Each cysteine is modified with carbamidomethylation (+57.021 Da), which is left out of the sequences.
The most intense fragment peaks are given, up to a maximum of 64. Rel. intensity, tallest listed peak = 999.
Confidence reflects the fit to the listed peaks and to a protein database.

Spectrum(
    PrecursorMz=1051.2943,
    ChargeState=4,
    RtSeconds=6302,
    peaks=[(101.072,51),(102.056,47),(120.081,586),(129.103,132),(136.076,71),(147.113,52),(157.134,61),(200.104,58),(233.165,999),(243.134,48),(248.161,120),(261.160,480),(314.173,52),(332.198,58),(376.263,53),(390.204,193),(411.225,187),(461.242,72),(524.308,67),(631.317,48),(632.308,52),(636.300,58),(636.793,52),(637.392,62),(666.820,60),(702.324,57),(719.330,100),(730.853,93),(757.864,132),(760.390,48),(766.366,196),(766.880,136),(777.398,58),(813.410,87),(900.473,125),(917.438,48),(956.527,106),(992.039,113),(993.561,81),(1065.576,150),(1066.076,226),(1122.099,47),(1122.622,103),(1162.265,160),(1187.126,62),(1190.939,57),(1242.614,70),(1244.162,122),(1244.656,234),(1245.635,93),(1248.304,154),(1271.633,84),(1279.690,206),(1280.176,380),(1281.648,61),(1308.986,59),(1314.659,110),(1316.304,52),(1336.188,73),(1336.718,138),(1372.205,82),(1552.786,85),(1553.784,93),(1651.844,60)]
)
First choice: FIEAGNSPTSKEAQAIADELFALFVSEEVDKVELLYTK
Match confidence: near certain
Chemical formula: C191H297N43O63; Theoretical neutral mass: 4201.1358 Da; Error: +2.9 ppm; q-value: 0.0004
Assignments: 101.072: imm(Q), 102.056: imm(E), 120.081: imm(F), 129.103: y(1)-H2O, 136.076: imm(Y), 147.113: y(1), 200.104: int. AQ, 233.165: a(2), 243.134: int. IE, 248.161: y(2), 261.160: b(2), 314.173: int. IEA, 332.198: int. LFA, 390.204: b(3), 411.225: y(3), 461.242: b(4), 524.308: y(4), 631.317: b(12)^2, 632.308: b(6), 637.392: y(5), 666.820: b(13)^2, 719.330: b(7), 730.853: b(14)^2, 757.864: b(15)-NH3^2, 766.366: b(15)^2, 917.438: b(9), 956.527: y(16)^2, 992.039: y(17)^2, 1065.576: y(18)^2, 1066.076: y(18)^2+i, 1122.099: y(19)^2, 1190.939: y(32)^3, 1244.162: y(21)^2, 1244.656: y(21)^2+i, 1271.633: y(35)^3, 1279.690: y(22)^2, 1314.659: y(36)^3, 1336.188: y(23)^2, 1336.718: y(11), 1552.786: y(13), 1553.784: y(13)+i

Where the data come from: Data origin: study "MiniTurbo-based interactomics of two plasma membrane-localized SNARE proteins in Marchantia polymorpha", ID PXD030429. The sample originates from Marchantia polymorpha. The proteins were cleaved with trypsin. MS/MS on Q Exactive, fragmentation by HCD.